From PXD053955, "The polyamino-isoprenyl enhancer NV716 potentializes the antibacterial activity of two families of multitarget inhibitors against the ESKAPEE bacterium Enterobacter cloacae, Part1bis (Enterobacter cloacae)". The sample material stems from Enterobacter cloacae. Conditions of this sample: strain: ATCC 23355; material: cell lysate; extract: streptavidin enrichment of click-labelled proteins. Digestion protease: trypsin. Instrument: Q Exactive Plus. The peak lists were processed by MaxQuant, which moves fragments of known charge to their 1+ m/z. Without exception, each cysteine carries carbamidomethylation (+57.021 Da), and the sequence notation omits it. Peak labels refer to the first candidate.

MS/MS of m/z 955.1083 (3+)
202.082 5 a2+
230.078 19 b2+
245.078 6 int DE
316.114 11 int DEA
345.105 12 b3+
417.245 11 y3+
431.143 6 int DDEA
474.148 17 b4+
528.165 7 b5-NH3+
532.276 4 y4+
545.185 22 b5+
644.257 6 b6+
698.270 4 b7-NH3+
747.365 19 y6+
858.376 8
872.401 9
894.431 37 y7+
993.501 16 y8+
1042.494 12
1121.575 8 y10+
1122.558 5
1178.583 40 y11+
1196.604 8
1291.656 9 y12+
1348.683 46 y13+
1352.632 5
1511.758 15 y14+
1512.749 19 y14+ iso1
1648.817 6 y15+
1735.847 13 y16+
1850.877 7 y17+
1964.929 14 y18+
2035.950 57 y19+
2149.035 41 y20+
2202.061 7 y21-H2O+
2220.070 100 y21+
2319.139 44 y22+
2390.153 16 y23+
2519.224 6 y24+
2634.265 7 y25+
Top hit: NDDEAVALANDSHYGLGGAVFSQDIER [99%]
Modifications: none
Molecular formula: C121H183N35O46
Calculated monoisotopic mass: 2862.3056 Da
Error: -0.9 ppm
Intensity explained: 93%
Backbone bonds with an ion: 21 of 26
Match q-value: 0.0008
Neutral mass: 2862.303 Da
Residues the ladder does not order: N1-D2, G18-A19, S22-Q23, I25-R27